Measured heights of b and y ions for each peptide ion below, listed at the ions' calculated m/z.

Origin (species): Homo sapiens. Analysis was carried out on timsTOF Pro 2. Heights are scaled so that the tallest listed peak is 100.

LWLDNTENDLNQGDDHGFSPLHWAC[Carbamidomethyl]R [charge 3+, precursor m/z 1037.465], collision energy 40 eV
300.171  77 = b2
406.187  84 = y3
413.255  77 = b3
513.751  36 = y8++
528.282  84 = b4
592.266  52 = y4
642.325  28 = b5
684.325  64 = y11++
729.325  60 = y5
741.838  59 = y12++
743.372  30 = b6
827.863  44 = y14++
872.415  34 = b7
939.462  59 = y7
948.913  51 = y16++
986.458  44 = b8
1005.455  51 = y17++
1101.485  78 = b9
1119.990  65 = y19++
1184.512  100 = y20++
1230.584  25 = y10
1260.065  48 = b22++
1292.057  62 = y22++
1349.570  22 = y23++
1406.112  25 = y24++

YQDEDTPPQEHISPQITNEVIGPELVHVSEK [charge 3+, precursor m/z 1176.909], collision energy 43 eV
536.199  45 = b4
547.796  75 = y10++
599.315  67 = y5
651.226  100 = b5
698.383  64 = y6
752.273  41 = b6
775.415  68 = y14++
811.467  43 = y7
995.036  71 = y18++
1037.563  45 = y9
1038.552  70 = y19++
1094.584  72 = y10
1111.995  53 = b19++
1207.668  38 = y11

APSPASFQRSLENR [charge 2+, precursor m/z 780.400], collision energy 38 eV
256.129  92 = b3
418.204  94 = y3
424.219  100 = b5
774.422  63 = y6
1029.511  56 = b10
1136.581  50 = y9
1207.618  48 = y10
1304.671  69 = y11
1391.703  66 = y12

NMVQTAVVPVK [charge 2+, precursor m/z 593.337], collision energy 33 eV
246.091  21 = b2
246.181  35 = y2
343.234  55 = y3
345.159  37 = b3
442.302  27 = y4
473.218  18 = b4
541.371  21 = y5
574.265  18 = b5
612.408  34 = y6
645.302  20 = b6
713.456  56 = y7
841.514  100 = y8
940.492  22 = b9
940.583  32 = y9

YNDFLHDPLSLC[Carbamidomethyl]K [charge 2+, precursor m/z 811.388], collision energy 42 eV
278.114  45 = b2
307.143  87 = y2
393.140  45 = b3
420.228  79 = y3
507.260  34 = y4
540.209  62 = b4
620.344  30 = y5
653.293  37 = b5
717.396  100 = y6
790.352  34 = b6
832.423  82 = y7
905.379  65 = b7
969.482  20 = y8
1082.566  15 = y9
1115.516  21 = b9
1202.548  16 = b10
1229.635  44 = y10
1315.632  15 = b11
1475.662  15 = b12

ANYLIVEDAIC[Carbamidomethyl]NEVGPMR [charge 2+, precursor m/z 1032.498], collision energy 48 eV
349.151  91 = b3
403.212  53 = y3
460.234  100 = y4
462.235  84 = b4
575.319  36 = b5
674.387  41 = b6
688.345  43 = y6
802.388  28 = y7
918.457  26 = b8
962.418  32 = y8
989.494  11 = b9
1075.502  53 = y9
1146.539  25 = y10
1390.609  22 = y12
1489.677  37 = y13

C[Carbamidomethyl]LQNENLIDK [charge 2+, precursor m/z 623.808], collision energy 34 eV
274.122  34 = b2
375.224  100 = y3
488.308  30 = y4
516.224  33 = b4
731.393  56 = y6
759.309  66 = b6
845.436  48 = y7
973.495  56 = y8
1086.579  5 = y9

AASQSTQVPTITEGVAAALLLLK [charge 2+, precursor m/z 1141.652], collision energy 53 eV
260.197  29 = y2
373.281  42 = y3
445.204  42 = b5
486.365  50 = y4
546.252  22 = b6
670.486  21 = y6
674.310  77 = b7
741.523  34 = y7
773.379  100 = b8
812.560  20 = y8
870.432  42 = b9
911.629  16 = y9
968.650  30 = y10
971.479  14 = b10
1084.563  48 = b11
1097.693  7 = y11
1185.611  21 = b12
1198.741  39 = y12
1311.825  10 = y13
1470.743  22 = b15
1509.925  37 = y15
1612.818  36 = b17

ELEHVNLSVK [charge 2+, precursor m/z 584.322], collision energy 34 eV
243.134  100 = b2
333.213  39 = y3
509.235  73 = b4
608.304  43 = b5
659.409  66 = y6
722.347  43 = b6
796.468  29 = y7
835.431  22 = b7
925.510  51 = y8

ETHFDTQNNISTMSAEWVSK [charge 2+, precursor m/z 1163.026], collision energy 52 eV
368.156  100 = b3
515.225  60 = b4
519.293  59 = y4
630.252  69 = b5
648.335  43 = y5
731.299  31 = b6
806.404  59 = y7
859.358  65 = b7
973.401  51 = b8
1038.492  76 = y9
1087.444  32 = b9
1125.525  25 = y10
1200.528  32 = b10
1238.609  29 = y11
1287.560  77 = b11
1352.651  47 = y12

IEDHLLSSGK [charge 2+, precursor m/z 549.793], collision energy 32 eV
243.134  87 = b2
291.166  46 = y3
358.161  48 = b3
378.198  96 = y4
491.282  33 = y5
495.220  100 = b4
604.366  34 = y6
608.304  51 = b5
721.388  35 = b6
741.425  51 = y7
808.420  23 = b7
856.452  99 = y8
895.452  29 = b8
952.473  33 = b9
985.495  68 = y9

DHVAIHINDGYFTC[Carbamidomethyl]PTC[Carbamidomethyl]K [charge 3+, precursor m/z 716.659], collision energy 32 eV
423.199  95 = b4
505.244  26 = y4
508.251  65 = b9++
536.283  60 = b5
536.762  76 = b10++
665.275  63 = y5
673.342  40 = b6
766.322  65 = y6
913.391  50 = y7
948.443  65 = y16++
1015.496  58 = b9
1072.517  100 = b10
1133.475  69 = y9

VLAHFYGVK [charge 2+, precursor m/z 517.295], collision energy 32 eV
421.256  40 = b4
466.266  44 = y4
568.324  34 = b5
613.334  86 = y5
731.388  32 = b6
750.393  100 = y6
788.409  60 = b7
821.430  91 = y7
887.477  57 = b8
934.515  32 = y8

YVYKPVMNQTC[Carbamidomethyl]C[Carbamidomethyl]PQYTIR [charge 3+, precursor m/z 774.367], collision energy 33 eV
549.247  70 = y8++
552.314  100 = y4
562.284  98 = b9++
612.808  43 = b10++
680.373  51 = y5
750.419  51 = b6
777.425  77 = y6
881.459  53 = b7
937.456  96 = y7
948.450  39 = y15++
995.502  62 = b8
1029.982  68 = y16++
1097.487  58 = y8
1123.560  67 = b9
1198.534  43 = y9
1224.608  22 = b10
1384.639  44 = b11
1440.636  22 = y11